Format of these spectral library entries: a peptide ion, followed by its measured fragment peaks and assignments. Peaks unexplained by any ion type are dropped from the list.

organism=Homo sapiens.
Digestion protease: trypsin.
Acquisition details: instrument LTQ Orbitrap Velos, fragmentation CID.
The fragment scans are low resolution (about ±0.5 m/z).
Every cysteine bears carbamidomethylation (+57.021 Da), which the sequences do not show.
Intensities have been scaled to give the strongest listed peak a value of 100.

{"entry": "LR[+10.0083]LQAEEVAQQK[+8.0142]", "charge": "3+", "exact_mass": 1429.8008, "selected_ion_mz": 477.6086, "msms": [[261.23, 37, "b4^2+"], [393.30, 36, "b3"], [411.33, 43, "y3"], [420.27, 35, "y7^2+"], [482.27, 46, "y4"], [521.29, 46, "b4"], [581.32, 100, "y5"], [592.38, 58, "b5"], [710.44, 61, "y6"], [850.46, 44, "b7"]]}
How sure: 99%

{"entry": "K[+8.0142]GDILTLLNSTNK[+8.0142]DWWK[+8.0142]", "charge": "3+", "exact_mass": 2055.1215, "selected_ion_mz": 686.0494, "msms": [[341.13, 26, "y2"], [527.18, 38, "y3"], [572.78, 12, "b15^3+"], [598.01, 12, "y9^2+"], [618.29, 16, "b6-H2O"], [636.20, 28, "b6"], [642.31, 16, "y4"], [749.36, 43, "b7"], [750.38, 20, "b7 isotope"], [761.57, 28, "y12^2+"], [765.55, 54, "b14^2+"], [818.05, 30, "y13^2+"], [844.48, 21, "b8-H2O"], [862.52, 19, "b8"], [874.31, 16, "y14^2+ or y6-H2O"], [932.23, 18, "y15^2+"], [951.72, 18, "b16^2+ or y16-H2O^2+"], [960.59, 100, "y16^2+"], [1080.43, 13, "y8"], [1194.52, 18, "y9"], [1195.50, 15, "y9 isotope"]]}
How sure: 99%

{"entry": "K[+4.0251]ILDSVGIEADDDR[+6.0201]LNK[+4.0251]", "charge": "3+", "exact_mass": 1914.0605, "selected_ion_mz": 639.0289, "msms": [[655.28, 10, "y5"], [689.42, 20, "a7"], [717.35, 9, "b7"], [721.55, 48, "y13^2+"], [770.50, 18, "y6"], [778.98, 20, "y14^2+"], [835.52, 100, "y15^2+"], [883.15, 30, "b16^2+"], [891.61, 62, "y16^2+"], [956.38, 13, "y8"], [957.35, 8, "y8 isotope"], [1085.50, 13, "y9"]]}
How sure: 99%